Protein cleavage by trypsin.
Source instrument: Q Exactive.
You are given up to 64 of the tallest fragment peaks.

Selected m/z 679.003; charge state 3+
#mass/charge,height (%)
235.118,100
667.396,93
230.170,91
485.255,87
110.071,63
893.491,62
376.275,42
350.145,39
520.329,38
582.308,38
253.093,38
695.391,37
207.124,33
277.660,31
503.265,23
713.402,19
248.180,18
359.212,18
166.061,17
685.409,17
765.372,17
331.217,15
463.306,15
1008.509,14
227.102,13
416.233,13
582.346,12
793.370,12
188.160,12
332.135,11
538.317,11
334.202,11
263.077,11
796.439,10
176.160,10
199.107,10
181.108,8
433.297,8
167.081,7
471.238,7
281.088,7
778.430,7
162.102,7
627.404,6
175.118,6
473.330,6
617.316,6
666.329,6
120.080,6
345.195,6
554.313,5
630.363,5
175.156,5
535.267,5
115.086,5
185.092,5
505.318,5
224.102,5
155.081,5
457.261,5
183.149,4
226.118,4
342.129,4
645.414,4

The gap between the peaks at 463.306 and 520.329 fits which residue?
The step is 57.023; glycine (G) has residue mass 57.021 and matches it.

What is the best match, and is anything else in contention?
[TMT6plex]-EGS[Phospho]PIPHDPEFGSK[TMT6plex]
P(correct): 99%

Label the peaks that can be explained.
y1 (376.275); y2 (463.306); y3 (520.329); y4 (667.396); y4^2 (334.202); y5 (796.439); y6 (893.491); y7 (1008.509); b1 (359.212); b2 (416.233); b5 (793.370); y5-H2O (778.430); b3-H3PO4 (485.255); b4-H3PO4 (582.308); b5-H3PO4 (695.391); a1 (331.217); a5 (765.372); int(PE-CO) (199.107); int(PH-CO) (207.124); int(PE) (227.102); int(PH) (235.118); int(HD) (253.093); int(DPE) (342.129); int(PHD) (350.145); immonium H (110.071); immonium F (120.080); whole tag (230.170)

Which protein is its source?
Forkhead box protein K1 (FOXK1, P85037), residues 443 to 456.

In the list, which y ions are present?
y1, y2, y3, y4, y5, y6 and y7.